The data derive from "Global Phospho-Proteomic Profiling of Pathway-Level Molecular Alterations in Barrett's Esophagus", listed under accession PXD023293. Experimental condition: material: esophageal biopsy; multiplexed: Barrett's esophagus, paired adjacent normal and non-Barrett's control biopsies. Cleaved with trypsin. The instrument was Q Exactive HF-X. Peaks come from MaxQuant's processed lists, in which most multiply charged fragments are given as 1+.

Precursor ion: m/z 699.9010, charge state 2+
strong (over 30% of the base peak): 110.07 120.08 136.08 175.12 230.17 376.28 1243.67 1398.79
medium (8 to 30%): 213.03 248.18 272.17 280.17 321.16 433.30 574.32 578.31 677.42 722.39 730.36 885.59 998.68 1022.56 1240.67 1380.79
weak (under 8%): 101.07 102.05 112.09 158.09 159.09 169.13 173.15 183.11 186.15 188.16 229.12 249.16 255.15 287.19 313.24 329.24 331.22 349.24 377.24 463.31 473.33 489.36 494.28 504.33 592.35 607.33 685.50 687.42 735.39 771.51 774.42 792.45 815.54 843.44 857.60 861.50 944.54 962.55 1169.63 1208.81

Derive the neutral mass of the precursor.
1397.787 Da [(m/z − 1.00728) × 2].

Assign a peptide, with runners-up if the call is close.
[TMT6plex]-FSNLLGTVYR
Posterior probability: 99%

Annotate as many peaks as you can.
175.12 → y1
1022.56 → y9
377.24 → b1
578.31 → b3
861.50 → b6
962.55 → b7
158.09 → y1-NH3
321.16 → y2-NH3
944.54 → b7-H2O
349.24 → a1
1398.79 → p
112.09 → R-NH3 immonium
120.08 → F immonium
136.08 → Y immonium
230.17 → cleaved tag

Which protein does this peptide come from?
Periodic tryptophan protein 2 homolog (PWP2, Q15269), residues 7 to 16.